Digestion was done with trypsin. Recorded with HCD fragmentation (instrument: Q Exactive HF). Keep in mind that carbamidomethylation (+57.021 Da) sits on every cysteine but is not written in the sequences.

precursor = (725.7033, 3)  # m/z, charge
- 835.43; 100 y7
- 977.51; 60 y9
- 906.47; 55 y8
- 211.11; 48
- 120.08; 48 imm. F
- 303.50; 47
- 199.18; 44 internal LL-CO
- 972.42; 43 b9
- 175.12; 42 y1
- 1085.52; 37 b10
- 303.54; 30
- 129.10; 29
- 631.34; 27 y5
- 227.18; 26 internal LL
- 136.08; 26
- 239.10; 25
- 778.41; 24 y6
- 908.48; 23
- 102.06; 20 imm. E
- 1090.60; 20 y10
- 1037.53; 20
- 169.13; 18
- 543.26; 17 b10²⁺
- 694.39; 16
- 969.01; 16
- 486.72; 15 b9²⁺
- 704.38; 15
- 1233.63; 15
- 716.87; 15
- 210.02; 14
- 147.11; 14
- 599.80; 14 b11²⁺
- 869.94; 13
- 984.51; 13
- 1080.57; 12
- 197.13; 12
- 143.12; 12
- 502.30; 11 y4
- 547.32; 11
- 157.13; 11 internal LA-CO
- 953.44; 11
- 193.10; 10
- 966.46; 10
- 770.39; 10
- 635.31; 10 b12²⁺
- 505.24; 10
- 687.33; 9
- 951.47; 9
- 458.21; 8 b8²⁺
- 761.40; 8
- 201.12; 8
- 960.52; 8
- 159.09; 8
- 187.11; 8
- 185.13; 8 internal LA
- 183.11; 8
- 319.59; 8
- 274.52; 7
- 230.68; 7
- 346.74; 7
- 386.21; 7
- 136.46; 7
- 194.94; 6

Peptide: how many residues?
The peptide is 20 residues long.

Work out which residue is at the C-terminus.
R, that is, arginine.

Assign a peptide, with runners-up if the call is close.
* NKEEDVEAGLLAAGFEIVDR | 0.99

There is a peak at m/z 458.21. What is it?
The annotation at m/z 458.21 is b8²⁺, which stands for the first 8 residues (NKEEDVEA), charge 2+.

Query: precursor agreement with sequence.
theoretical_mz=725.7025; error=+1.2 ppm.

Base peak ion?
What appears at m/z 835.43 is y7, namely the last 7 residues (GFEIVDR), charge 1+.